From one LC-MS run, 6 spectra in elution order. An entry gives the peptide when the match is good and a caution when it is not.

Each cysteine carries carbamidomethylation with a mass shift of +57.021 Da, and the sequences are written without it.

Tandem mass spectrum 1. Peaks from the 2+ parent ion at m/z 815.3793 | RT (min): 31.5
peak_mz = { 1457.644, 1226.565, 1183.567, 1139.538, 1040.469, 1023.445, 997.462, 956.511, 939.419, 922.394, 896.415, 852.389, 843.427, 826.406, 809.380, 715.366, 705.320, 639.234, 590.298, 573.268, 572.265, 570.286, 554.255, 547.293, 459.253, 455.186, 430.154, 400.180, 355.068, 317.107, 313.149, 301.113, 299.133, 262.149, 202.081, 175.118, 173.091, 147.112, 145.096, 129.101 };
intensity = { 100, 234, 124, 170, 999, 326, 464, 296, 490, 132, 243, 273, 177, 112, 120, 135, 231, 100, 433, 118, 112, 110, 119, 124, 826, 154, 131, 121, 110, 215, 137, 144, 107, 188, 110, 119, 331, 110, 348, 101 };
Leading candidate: TASGSSVTSFDGNR[+0.9840]SR
Reliability: fairly high
Alternative assignments: none found
Modified residues: citrullination on R14; Molecular formula: C64H104N22O28; Mass error: +3.1 ppm; Species: Sparus aurata; Neutral mass: 1628.744 Da; Residues whose order the peaks leave open: T1-A2, S3-S5, G12-R14
Identified fragments: {"y(1)": 175.118, "y(2)": 262.149, "y(5)": 590.298, "y(6)": 705.320, "y(7)": 852.389, "y(8)": 939.419, "y(9)": 1040.469, "y(10)": 1139.538, "y(11)": 1226.565, "y(14)": 1457.644, "b(2)": 173.091, "y(5)-NH3": 573.268, "y(8)-NH3": 922.394, "y(9)-NH3": 1023.445, "b(4)-H2O": 299.133, "b(7)-H2O": 572.265, "a(2)": 145.096}

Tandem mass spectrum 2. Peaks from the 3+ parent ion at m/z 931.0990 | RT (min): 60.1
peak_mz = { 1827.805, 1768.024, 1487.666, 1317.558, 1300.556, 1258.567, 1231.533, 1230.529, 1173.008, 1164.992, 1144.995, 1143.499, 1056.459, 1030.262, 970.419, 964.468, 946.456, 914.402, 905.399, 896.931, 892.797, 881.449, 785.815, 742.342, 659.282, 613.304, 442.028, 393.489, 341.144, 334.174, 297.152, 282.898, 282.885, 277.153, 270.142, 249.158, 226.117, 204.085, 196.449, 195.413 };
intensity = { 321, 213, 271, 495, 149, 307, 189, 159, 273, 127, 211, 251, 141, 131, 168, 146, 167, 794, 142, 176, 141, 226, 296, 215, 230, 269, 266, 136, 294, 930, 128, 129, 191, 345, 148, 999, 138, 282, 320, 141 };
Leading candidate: LYGLGSGSTQPQN[+0.9840]GISSSGQEETNNKH
Reliability: fairly high
Alternative assignments: none found
Modified residues: deamidation on N13; Molecular formula: C114H179N35O47; Mass error: +2.1 ppm; Species: Sparus aurata; Neutral mass: 2790.275 Da; Residues whose order the peaks leave open: L1-Y2, G5-Q10, P11-N13, G14-I15, G19-E21, T23-H27
Identified fragments: {"y(5)": 613.304, "y(6)": 742.342, "y(9)": 1056.459, "y(10)": 1143.499, "y(11)": 1230.529, "y(12)": 1317.558, "y(12)++": 659.282, "y(14)": 1487.666, "y(17)": 1827.805, "y(17)++": 914.402, "y(23)++": 1173.008, "b(2)": 277.153, "b(3)": 334.174, "b(10)": 964.468, "y(17)-H2O++": 905.399, "b(10)-H2O": 946.456, "a(2)": 249.158, "internal-QP": 226.117, "internal-PQN[+0.9840]": 341.144, "y(11) isotope": 1231.533}

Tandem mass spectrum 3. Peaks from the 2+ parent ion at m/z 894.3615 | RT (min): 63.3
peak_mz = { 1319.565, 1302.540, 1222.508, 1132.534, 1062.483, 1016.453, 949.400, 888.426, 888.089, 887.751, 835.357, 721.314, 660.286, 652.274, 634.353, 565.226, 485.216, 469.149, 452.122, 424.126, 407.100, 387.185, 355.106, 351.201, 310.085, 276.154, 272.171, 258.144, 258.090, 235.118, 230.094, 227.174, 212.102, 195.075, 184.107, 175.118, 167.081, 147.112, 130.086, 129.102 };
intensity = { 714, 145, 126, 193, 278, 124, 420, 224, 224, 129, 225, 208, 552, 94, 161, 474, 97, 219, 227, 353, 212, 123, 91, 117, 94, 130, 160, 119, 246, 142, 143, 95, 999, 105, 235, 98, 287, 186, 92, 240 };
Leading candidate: CN[-17.0265]PNPCLNNGVCEEK
Reliability: low
Alternative assignments: CNPN[-17.0265]PCLNNGVCEEK (very low)
Neutral mass: 1786.708 Da
Identified fragments under the best match: {"y(1)": 147.112, "y(2)": 276.154, "y(4)": 565.226, "y(6)": 721.314, "y(7)": 835.357, "y(8)": 949.400, "y(9)": 1062.483, "y(10)": 1222.508, "y(11)": 1319.565, "y(11)++": 660.286, "b(3)": 355.106, "b(4)": 469.149, "y(1)-H2O": 129.102, "y(1)-NH3": 130.086, "y(2)-H2O": 258.144, "y(3)-H2O": 387.185, "y(11)-NH3": 1302.540, "b(4)-NH3": 452.122, "internal-N[-17.0265]P-CO": 167.081, "internal-PN-CO": 184.107, "internal-N[-17.0265]P": 195.075, "internal-PN": 212.102, "internal-PC-CO": 230.094, "internal-PC": 258.090, "internal-NPCL": 485.216}

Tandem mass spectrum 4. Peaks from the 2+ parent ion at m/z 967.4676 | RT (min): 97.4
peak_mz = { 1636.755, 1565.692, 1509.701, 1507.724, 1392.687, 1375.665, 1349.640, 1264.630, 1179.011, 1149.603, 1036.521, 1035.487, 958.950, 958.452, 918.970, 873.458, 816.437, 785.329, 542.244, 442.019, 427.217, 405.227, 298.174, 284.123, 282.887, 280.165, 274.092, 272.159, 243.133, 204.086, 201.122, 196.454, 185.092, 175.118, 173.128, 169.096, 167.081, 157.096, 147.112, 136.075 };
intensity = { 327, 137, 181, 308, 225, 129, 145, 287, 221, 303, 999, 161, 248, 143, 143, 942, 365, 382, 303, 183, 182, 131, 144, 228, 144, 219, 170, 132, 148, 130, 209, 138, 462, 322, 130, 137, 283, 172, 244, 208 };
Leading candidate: PSIEDQDIYGPNTVMVR
Reliability: high
Alternative assignments: none found
Modified residues: none; Molecular formula: C83H132N22O29S; Mass error: -2.3 ppm; Species: Sparus aurata; Neutral mass: 1932.921 Da; Residues whose order the peaks leave open: P1-S2, P11-V14, M15-V16
Identified fragments: {"y(1)": 175.118, "y(3)": 405.227, "y(7)": 816.437, "y(8)": 873.458, "y(9)": 1036.521, "y(10)": 1149.603, "y(11)": 1264.630, "y(12)": 1392.687, "y(13)": 1507.724, "y(14)": 1636.755, "b(2)": 185.092, "b(3)": 298.174, "b(4)": 427.217, "b(5)": 542.244, "b(7)": 785.329, "y(12)-NH3": 1375.665, "b(2)-H2O": 167.081, "b(3)-H2O": 280.165, "a(2)": 157.096, "p-H2O++": 958.452, "p-NH3++": 958.950, "internal-SI-CO": 173.128, "internal-SI": 201.122, "internal-IE": 243.133, "imm. Y": 136.075}

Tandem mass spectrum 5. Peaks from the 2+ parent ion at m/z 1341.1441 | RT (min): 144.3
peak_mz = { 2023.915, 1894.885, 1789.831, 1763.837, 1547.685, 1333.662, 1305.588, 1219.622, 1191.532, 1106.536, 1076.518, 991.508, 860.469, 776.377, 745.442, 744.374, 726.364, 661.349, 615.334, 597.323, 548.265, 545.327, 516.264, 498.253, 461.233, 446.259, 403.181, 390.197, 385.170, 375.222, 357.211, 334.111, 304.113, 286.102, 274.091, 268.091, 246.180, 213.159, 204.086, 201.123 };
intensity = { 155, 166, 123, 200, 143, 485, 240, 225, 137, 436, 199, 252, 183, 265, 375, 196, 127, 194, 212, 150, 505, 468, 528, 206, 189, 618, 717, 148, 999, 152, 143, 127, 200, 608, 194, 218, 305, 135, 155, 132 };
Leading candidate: DTSVIVEMDNSR[+0.9840]NLDMDSIVAEVK
Reliability: fairly high
Alternative assignments: none found
Modified residues: citrullination on R12; Molecular formula: C110H185N29O44S2; Mass error: +6.1 ppm; Neutral mass: 2680.274 Da; Residues whose order the peaks leave open: D1-S3, M8-R12, S18-I19, V23-K24
Identified fragments: {"y(2)": 246.180, "y(3)": 375.222, "y(4)": 446.259, "y(5)": 545.327, "y(7)": 745.442, "y(8)": 860.469, "y(9)": 991.508, "y(10)": 1106.536, "y(11)": 1219.622, "y(12)": 1333.662, "b(3)": 304.113, "b(4)": 403.181, "b(5)": 516.264, "b(6)": 615.334, "b(7)": 744.374, "y(3)-H2O": 357.211, "y(16)-NH3": 1789.831, "b(3)-H2O": 286.102, "b(4)-H2O": 385.170, "b(5)-H2O": 498.253, "b(6)-H2O": 597.323, "b(7)-H2O": 726.364, "internal-SI": 201.123, "internal-VI": 213.159}

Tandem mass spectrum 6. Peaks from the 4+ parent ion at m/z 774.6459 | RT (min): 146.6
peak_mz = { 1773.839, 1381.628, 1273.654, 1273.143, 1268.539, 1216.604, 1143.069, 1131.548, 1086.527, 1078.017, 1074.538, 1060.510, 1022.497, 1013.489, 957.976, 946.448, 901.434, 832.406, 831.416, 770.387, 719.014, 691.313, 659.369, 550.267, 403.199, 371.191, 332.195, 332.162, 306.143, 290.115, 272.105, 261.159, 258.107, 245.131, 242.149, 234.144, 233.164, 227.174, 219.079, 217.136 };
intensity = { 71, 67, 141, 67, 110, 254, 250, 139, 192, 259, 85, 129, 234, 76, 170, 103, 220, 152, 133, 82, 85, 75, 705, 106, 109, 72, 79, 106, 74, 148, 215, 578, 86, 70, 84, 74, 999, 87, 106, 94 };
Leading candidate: LFASMIFLQEIFDEHAKKDGDPNTLSK via the M+1 peak
Reliability: high
Alternative assignments: none found
Modified residues: none; Molecular formula: C140H216N34O43S; Species: Sparus aurata; Neutral mass: 3094.554 Da (M+1 peak); Residues whose order the peaks leave open: L1-F2, S4-M5, F12-D13, E14-K17, G20-D21, P22-L25, S26-K27
Identified fragments: {"y(2)": 234.144, "y(6)": 659.369, "y(8)": 831.416, "y(9)": 946.448, "y(10)": 1074.538, "y(14)++": 770.387, "y(16)++": 901.434, "y(17)++": 957.976, "y(18)++": 1022.497, "y(19)++": 1086.527, "y(20)++": 1143.069, "y(21)++": 1216.604, "y(22)++": 1273.143, "b(2)": 261.159, "b(3)": 332.195, "b(5)": 550.267, "y(18)-H2O++": 1013.489, "y(19)-NH3++": 1078.017, "a(2)": 233.164, "internal-MI-CO": 217.136, "internal-SM": 219.079, "internal-LQ": 242.149, "internal-MI": 245.131, "internal-QE": 258.107, "internal-ASM-H2O": 272.105, "internal-ASM": 290.115, "internal-FAS": 306.143, "internal-SMI": 332.162, "internal-LQE": 371.191, "internal-ASMI": 403.199, "y(22)++ isotope": 1273.654}

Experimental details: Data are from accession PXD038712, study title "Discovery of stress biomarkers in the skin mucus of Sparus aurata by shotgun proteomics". The sample is from Sparus aurata. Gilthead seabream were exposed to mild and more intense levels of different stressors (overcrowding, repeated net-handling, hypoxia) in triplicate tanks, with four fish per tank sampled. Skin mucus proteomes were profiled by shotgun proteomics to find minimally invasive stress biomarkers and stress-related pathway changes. The sample: material: skin mucus; treatment: hypoxia. The peptides come from proteins digested with trypsin. Source instrument: Q Exactive.